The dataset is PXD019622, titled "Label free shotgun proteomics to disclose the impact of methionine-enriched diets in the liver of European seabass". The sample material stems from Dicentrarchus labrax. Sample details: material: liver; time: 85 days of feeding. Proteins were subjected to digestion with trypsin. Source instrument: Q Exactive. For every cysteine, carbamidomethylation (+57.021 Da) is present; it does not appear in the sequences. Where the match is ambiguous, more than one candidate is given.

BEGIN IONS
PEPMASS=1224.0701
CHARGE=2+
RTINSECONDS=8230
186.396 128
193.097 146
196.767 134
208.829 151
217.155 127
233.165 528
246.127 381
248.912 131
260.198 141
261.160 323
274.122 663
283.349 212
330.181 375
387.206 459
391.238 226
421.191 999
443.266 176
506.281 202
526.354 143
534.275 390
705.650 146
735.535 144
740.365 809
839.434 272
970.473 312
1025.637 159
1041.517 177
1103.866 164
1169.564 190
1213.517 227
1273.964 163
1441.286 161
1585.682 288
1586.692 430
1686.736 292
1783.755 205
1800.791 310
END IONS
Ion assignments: 233.17: a2+, 246.13: internal IC-CO, 260.20: y2+, 261.16: b2+, 274.12: internal IC, 387.21: internal ICL, 391.24: y3+, 421.19: b3+, 506.28: a4+, 534.28: b4+, 740.37: y6+, 839.43: y7+, 970.47: y8+, 1041.52: y9+, 1169.56: y10+, 1585.68: y14+, 1586.69: y14+ 13C, 1686.74: y15+, 1783.76: y16-NH3+, 1800.79: y16+
Ranking:
- FICLLNTGDEDQAMVGYEMIK (prob. 0.99)
Chemical formula: C106H167N25O35S3; Matched intensity: 72%; Cleavages seen: 13 of 20; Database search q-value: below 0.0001; Source protein: Lamin B1 (lmnb1, A0A8P4JWV4); Protein positions: 451-471; Organism: Dicentrarchus labrax; Precursor neutral mass: 2446.126 Da; Stretches of unproven order: F1-I2, G8-D11, G16-E18, I20-K21